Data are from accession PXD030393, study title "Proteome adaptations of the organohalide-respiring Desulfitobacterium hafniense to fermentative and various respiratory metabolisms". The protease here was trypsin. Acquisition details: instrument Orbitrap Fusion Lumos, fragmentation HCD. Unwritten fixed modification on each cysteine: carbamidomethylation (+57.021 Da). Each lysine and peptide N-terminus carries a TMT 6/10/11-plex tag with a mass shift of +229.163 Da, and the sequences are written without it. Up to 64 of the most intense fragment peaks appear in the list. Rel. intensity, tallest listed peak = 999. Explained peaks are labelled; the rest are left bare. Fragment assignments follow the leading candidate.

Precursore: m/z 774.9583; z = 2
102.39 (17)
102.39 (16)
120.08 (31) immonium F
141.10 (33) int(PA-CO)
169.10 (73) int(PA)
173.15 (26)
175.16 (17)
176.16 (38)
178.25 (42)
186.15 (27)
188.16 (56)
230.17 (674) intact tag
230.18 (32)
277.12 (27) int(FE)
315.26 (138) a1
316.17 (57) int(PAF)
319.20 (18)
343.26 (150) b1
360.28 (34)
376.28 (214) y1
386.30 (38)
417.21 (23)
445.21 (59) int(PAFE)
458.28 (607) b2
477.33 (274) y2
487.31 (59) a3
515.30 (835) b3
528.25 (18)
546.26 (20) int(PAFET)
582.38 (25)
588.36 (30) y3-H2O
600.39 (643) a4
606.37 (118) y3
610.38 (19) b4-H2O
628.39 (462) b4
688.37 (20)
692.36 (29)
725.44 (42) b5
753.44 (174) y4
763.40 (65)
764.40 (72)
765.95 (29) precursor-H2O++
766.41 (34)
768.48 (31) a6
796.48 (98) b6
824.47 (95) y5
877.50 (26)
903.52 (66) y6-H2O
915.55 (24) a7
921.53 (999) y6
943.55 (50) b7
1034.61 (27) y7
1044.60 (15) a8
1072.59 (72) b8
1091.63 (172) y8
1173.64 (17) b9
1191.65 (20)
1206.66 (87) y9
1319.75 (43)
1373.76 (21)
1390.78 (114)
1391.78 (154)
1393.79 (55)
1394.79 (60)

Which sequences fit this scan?
LDGIPAFETK (very high)

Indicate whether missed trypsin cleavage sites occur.
No missed cleavages.

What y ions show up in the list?
y1, y2, y3, y4, y5, y6, y7, y8 and y9.

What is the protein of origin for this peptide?
Radical SAM domain protein (Dhaf_3861, B8FS89), residues 9 to 18.